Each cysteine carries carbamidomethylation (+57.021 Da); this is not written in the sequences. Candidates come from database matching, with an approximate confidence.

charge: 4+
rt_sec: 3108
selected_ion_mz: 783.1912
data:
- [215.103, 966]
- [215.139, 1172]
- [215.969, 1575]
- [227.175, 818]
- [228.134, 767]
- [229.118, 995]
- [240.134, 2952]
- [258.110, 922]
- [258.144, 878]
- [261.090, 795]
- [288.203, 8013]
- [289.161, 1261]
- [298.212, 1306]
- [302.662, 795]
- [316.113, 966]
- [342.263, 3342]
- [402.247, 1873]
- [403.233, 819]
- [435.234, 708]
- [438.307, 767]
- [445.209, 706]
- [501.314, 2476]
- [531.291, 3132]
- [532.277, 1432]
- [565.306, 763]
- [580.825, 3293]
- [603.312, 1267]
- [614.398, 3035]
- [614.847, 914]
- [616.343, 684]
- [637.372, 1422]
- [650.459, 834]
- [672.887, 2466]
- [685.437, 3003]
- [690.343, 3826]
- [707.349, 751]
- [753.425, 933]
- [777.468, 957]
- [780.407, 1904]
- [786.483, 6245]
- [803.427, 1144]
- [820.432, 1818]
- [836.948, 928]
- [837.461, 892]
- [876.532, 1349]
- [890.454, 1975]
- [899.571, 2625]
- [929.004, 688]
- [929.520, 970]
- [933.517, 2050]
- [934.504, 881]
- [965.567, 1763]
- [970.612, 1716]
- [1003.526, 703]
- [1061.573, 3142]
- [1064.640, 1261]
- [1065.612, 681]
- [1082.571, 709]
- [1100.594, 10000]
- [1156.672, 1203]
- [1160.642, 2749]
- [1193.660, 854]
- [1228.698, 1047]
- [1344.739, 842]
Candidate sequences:
  DVLQNHLIQVLALLAMEKPISLSAEDIR (99%)
PTMs: none
Elemental formula: C139H237N37O42S
Theoretical neutral mass: 3128.7268 Da
Share of listed intensity explained: 60%
Cleavages seen: 20 of 27
Species: Echinococcus multilocularis
Precursor neutral mass: 3128.736 Da
Explained peaks:
m/z 288.203: y2
m/z 403.233: y3
m/z 532.277: y4
m/z 603.312: y5
m/z 690.343: y6
m/z 803.427: y7
m/z 890.454: y8
m/z 1003.526: y9
m/z 1100.594: y10
m/z 1228.698: y11
m/z 614.847: y11 2+
m/z 780.407: y14 2+
m/z 836.948: y15 2+
m/z 929.004: y17 2+
m/z 215.103: b2
m/z 707.349: b6
m/z 820.432: b7
m/z 933.517: b8
m/z 1061.573: b9
m/z 531.291: b9 2+
m/z 1160.642: b10
m/z 580.825: b10 2+
m/z 637.372: b11 2+
m/z 672.887: b12 2+
m/z 1082.571: y10-H2O
m/z 777.468: b14-NH3 2+
m/z 227.175: int. LI
m/z 228.134: int. QV
m/z 229.118: int. DI
m/z 240.134: int. EK-H2O
m/z 258.144: int. EK
m/z 261.090: int. ME
m/z 298.212: int. LAL
m/z 316.113: int. AED
m/z 445.209: int. LAME

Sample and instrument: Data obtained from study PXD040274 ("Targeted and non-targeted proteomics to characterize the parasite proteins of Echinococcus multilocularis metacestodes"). In terms of species, the sample is from Echinococcus multilocularis. Sample details: material: metacestode vesicle tissue; method: nanoLC C18, Q Exactive, data-dependent label-free. Protease for the digest: trypsin. Fragmentation method: HCD.